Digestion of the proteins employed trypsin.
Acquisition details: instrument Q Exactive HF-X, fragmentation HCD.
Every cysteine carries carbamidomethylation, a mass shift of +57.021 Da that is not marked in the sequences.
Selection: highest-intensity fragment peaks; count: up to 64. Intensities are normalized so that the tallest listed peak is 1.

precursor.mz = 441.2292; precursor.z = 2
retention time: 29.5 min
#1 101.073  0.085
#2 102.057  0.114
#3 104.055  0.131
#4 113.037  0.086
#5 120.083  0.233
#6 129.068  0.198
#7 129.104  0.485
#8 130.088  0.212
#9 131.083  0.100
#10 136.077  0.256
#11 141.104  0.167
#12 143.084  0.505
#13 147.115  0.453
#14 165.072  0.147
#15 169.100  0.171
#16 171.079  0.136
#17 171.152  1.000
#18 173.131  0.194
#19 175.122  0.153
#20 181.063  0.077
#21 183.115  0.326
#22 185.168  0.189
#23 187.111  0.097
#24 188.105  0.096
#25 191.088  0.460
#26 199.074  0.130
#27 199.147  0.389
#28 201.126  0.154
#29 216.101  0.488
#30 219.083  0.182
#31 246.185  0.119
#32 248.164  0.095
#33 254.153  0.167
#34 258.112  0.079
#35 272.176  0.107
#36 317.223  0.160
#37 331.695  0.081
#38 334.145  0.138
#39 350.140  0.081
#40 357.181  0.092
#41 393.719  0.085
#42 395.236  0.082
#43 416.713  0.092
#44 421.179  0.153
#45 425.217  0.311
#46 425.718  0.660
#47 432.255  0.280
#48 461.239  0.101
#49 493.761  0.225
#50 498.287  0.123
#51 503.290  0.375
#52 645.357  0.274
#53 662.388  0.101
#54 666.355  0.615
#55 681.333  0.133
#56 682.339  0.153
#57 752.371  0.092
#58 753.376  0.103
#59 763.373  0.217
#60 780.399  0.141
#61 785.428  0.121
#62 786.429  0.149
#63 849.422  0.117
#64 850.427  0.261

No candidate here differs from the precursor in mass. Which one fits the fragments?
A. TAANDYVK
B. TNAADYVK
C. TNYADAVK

C; TNYADAVK.

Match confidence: 0.99
Assignments: 129.104 (y(1)-H2O), 130.088 (y(1)-NH3), 136.077 (imm. Y), 147.115 (y(1)), 188.105 (a(2)), 199.074 (b(2)-NH3), 216.101 (b(2)), 246.185 (y(2)), 258.112 (internal-ADA), 317.223 (y(3)), 350.140 (internal-YAD), 357.181 (internal-ADAV), 421.179 (internal-YADA), 432.255 (y(4)), 503.290 (y(5)), 666.355 (y(6)), 763.373 (y(7)-NH3), 780.399 (y(7))